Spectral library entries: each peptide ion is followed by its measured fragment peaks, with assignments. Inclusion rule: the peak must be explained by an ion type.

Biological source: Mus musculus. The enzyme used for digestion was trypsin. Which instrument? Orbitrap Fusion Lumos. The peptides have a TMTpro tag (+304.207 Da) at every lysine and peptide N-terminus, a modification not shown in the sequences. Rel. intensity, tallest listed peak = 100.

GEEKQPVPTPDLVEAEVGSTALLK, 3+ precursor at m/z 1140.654
'213.086','18' [internal PD]
'305.214','13' [intact tag]
'326.170','17' [internal PDL]
'451.319','73' [y_1]
'564.404','39' [y_2]
'639.370','19' [b_6(2+)]
'748.520','17' [y_4]
'849.573','20' [y_5]
'993.624','35' [y_7]
'1092.692','12' [y_8]
'1180.681','97' [b_5]
'1348.810','26' [a_7]
'1376.801','100' [b_7]
'1421.814','14' [y_11]
'1574.906','18' [b_9]
'1786.975','21' [b_11]
'1900.060','13' [b_12]
Estimated confidence: 99%

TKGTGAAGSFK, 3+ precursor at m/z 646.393
'305.214','62' [intact tag]
'406.262','29' [b_1]
'451.320','100' [y_1]
'498.821','20' [b_4(2+)]
'527.331','29' [b_5(2+)]
'626.877','20' [b_8(2+)]
'685.419','27' [y_3]
'742.443','66' [y_4]
'813.479','53' [y_5]
'941.535','28' [y_7]
'1099.605','37' [y_9]
'1124.693','83' [b_6]
'1339.783','33' [b_9]
Estimated confidence: 99%